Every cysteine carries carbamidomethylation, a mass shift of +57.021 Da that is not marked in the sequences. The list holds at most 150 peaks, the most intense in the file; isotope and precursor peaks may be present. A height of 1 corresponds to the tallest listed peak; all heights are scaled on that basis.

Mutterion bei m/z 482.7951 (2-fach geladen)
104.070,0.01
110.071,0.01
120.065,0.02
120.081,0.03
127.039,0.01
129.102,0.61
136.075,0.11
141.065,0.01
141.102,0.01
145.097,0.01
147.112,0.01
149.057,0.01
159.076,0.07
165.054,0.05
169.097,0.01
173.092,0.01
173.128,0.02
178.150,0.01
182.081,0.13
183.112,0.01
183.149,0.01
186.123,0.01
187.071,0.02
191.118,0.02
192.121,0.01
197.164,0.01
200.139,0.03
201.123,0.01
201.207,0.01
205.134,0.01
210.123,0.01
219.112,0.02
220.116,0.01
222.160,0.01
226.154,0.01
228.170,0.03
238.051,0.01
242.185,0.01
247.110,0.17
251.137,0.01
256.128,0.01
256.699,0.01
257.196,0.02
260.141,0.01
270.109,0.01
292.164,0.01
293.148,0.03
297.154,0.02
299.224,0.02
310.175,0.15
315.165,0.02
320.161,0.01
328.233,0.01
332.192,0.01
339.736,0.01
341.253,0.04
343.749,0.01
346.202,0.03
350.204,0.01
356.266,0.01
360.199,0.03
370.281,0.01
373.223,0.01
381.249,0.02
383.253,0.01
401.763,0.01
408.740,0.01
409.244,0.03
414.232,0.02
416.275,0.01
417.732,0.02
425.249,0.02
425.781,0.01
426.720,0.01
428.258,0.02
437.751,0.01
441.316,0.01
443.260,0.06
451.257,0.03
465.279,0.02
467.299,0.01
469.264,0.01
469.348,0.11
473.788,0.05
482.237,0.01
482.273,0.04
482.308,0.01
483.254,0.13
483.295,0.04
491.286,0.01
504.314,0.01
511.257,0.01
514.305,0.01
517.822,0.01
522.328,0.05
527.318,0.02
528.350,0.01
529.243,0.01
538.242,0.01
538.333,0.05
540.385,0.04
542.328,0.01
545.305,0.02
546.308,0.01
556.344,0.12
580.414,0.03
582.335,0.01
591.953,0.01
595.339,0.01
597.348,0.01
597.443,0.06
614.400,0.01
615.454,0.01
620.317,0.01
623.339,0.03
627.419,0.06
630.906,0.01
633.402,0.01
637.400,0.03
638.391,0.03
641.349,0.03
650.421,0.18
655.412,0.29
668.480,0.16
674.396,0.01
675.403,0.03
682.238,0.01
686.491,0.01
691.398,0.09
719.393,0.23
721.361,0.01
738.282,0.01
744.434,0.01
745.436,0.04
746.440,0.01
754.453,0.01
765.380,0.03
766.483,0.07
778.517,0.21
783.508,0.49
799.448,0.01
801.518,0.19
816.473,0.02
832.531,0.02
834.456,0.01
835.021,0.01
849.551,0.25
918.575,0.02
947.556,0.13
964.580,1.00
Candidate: DAKKLVKY (confident)
Modified residues: none
Chemical formula: C45H77N11O12
Precursor error: +0.3 ppm
Backbone bonds with an ion: 7 of 7
Source protein: Cytoskeleton-associated protein 2 (CKAP2, Q8WWK9)
Precursor neutral mass: 963.576 Da
Fragment ions: 136.075 -> immonium Y, 159.076 -> a2, 182.081 -> y1, 187.071 -> b2, 200.139 -> int. AK, 228.170 -> int. VK, 242.185 -> int. KL, 257.196 -> int. KK, 292.164 -> y2-18, 293.148 -> y2-17, 297.154 -> b3-18, 310.175 -> y2, 315.165 -> b3, 328.233 -> int. AKK, 341.253 -> int. KLV, 370.281 -> int. KKL, 381.249 -> y6-17^2, 383.253 -> b7-18^2, 409.244 -> y3, 425.249 -> b4-18, 441.316 -> int. AKKL, 443.260 -> b4, 469.348 -> int. KKLV, 473.788 -> parent-18^2, 504.314 -> y4-18, 522.328 -> y4, 528.350 -> a5, 538.333 -> b5-18, 556.344 -> b5, 627.419 -> a6, 633.402 -> y5-17, 637.400 -> b6-18, 638.391 -> b6-17, 650.421 -> y5, 655.412 -> b6, 766.483 -> b7-17, 778.517 -> y6, 783.508 -> b7, 832.531 -> y7-17, 849.551 -> y7, 964.580 -> parent

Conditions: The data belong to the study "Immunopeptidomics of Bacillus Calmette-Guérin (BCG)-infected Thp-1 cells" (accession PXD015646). Recorded for this sample: organism: Homo sapiens infected with Mycobacterium bovis BCG; strain: THP-1; material: macrophage-like cells (PMA-differentiated); treatment: infection with BCG-GFP; extract: HLA class I-bound peptides (W6/32 immunoprecipitation); fraction: pooled odd HPLC fractions. Sample preparation did not include digestion with a protease. Acquired on Orbitrap Fusion Lumos.